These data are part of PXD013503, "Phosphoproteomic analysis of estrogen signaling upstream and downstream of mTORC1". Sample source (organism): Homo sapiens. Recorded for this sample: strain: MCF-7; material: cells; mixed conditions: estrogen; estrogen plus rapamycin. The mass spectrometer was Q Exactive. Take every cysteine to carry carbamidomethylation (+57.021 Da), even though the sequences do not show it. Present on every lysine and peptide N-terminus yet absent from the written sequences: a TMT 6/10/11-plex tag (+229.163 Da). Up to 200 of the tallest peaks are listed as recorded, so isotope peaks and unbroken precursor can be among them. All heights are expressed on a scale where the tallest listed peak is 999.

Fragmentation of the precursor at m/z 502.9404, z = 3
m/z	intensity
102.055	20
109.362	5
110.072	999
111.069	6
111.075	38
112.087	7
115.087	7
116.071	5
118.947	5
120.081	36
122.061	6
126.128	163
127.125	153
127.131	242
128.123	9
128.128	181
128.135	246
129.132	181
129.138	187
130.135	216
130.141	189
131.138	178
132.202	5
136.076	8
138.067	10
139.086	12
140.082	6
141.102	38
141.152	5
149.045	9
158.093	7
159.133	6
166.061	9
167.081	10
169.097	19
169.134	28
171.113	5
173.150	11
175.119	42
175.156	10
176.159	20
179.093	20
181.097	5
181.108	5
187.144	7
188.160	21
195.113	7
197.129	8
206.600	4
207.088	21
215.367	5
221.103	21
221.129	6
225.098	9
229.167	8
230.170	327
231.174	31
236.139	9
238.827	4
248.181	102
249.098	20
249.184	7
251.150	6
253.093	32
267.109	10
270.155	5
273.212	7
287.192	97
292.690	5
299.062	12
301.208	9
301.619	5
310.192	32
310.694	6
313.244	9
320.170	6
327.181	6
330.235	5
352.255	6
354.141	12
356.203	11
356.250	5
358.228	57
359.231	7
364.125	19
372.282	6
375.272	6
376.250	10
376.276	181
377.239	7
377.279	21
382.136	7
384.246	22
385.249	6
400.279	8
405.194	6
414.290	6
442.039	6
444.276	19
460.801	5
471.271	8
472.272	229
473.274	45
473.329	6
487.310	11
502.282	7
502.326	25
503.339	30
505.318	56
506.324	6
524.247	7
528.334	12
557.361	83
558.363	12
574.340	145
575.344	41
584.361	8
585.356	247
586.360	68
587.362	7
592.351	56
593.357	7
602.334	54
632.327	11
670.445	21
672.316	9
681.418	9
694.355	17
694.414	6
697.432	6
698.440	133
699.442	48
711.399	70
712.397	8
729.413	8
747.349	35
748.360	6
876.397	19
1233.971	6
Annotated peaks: 376.276 y1, 505.318 y2, 672.316 y3, 405.194 y4++, 358.228 b1, 472.272 b2, 585.356 b3, 698.440 b4, 487.310 y2-H2O, 574.340 y3-H3PO4, 711.399 y4-H3PO4, 356.203 y4-H3PO4++, 681.418 b4-NH3, 330.235 a1, 444.276 a2, 557.361 a3, 670.445 a4, 251.150 int LH, 102.055 imm. E, 110.072 imm. H, 230.170 intact tag, 126.128 tag reporter, 127.125 tag reporter, 127.131 tag reporter, 128.123 tag reporter, 128.128 tag reporter, 128.135 tag reporter, 129.132 tag reporter, 129.138 tag reporter, 130.135 tag reporter, 130.141 tag reporter, 131.138 tag reporter, 111.075 imm. H isotope, 231.174 intact tag isotope, 359.231 b1 isotope, 377.279 y1 isotope, 473.274 b2 isotope, 506.324 y2 isotope, 558.363 a3 isotope, 575.344 y3-H3PO4 isotope, 586.360 b3 isotope, 587.362 b3 2nd isotope, 699.442 b4 isotope, 712.397 y4-H3PO4 isotope
Shortlist: {"QNLLHS[+79.9663]EK": 0.99}
Chemical formula: C57[13C]8H110N15[15N]2O21P
Calculated monoisotopic mass: 1505.8009 Da
Intensity explained: 79%
Backbone bonds with an ion: 7 of 7
Species: Homo sapiens
Observed mass: 1505.799 Da